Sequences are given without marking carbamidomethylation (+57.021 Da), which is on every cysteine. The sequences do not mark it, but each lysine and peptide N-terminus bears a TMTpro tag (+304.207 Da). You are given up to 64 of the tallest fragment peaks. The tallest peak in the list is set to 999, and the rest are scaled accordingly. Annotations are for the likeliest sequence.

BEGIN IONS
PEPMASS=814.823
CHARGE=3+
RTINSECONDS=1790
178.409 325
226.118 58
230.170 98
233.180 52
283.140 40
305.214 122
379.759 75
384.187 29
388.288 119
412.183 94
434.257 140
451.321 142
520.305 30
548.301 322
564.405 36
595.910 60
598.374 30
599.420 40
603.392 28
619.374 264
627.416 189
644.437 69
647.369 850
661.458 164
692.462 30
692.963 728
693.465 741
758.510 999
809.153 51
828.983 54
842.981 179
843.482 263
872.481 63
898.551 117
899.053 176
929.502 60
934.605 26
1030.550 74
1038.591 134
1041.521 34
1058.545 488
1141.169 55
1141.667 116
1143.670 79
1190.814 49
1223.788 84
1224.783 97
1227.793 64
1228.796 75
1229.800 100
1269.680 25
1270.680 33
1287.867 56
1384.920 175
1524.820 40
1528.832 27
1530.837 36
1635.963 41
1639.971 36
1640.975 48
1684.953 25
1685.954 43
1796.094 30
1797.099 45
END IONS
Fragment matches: 451.321 y1, 564.405 y2, 661.458 y3, 758.510 y4, 379.759 y4²⁺, 1190.814 y5, 595.910 y5²⁺, 1287.867 y6, 644.437 y6²⁺, 1384.920 y7, 692.963 y7²⁺, 1796.094 y11, 898.551 y11²⁺, 434.257 b1, 548.301 b2, 647.369 b3, 872.481 b5, 929.502 b6, 1058.545 b7, 1684.953 b10, 842.981 b10²⁺, 1041.521 b7-NH3, 520.305 a2, 619.374 a3, 1030.550 a7, 809.153 p-NH3³⁺, 226.118 int(PQ), 283.140 int(PQG), 412.183 int(PQGE), 627.416 int(PPK), 934.605 int(PPKPPL), 305.214 whole tag, 693.465 y7²⁺+i, 843.482 b10²⁺+i, 899.053 y11²⁺+i, 1685.954 b10+i, 1797.099 y11+i
Proposed sequence: ENVPQGEPPKPPLK
Match probability: 0.99
Chemical formula: C93[13C]21H187N21[15N]6O30; Explained intensity: 79%; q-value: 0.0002; Species: Homo sapiens; Order not shown by the fragments: P4-Q5

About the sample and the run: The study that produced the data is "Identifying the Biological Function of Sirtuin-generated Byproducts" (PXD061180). The specimen is from Homo sapiens. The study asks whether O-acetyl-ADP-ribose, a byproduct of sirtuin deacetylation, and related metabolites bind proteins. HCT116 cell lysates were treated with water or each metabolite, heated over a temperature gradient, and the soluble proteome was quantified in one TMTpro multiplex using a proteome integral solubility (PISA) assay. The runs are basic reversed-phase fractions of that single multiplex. Recorded for this sample: strain: HCT116; material: cell lysate; extract: soluble fraction after 48-58 °C heat gradient; multiplexed treatments: water control, O-acetyl-ADP-ribose, ADP-ribose, nicotinamide, NAD, AMP (1 mM each). Cleavage enzyme: trypsin. The instrument in this experiment was Orbitrap Fusion Lumos; ions were fragmented by HCD.